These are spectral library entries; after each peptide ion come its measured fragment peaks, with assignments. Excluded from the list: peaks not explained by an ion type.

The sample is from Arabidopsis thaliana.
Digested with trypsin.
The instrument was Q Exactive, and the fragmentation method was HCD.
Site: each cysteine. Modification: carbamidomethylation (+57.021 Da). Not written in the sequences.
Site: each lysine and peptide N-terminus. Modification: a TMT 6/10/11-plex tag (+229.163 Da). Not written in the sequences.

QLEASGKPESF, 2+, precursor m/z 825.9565
230.169, 999 = tag ion
330.232, 127 = a1
358.228, 268 = b1
443.314, 71 = a2
471.312, 90 = b2
573.353, 125 = ASGK internal
586.854, 254 = b7++
600.358, 206 = b3
671.392, 106 = b4
699.905, 133 = b9++
758.416, 99 = b5
815.469, 137 = b6
817.455, 204 = p-NH3++
893.500, 110 = y6
980.530, 94 = y7
1051.547, 145 = y8
1180.609, 105 = y9
1293.672, 123 = y10
ID confidence: 99%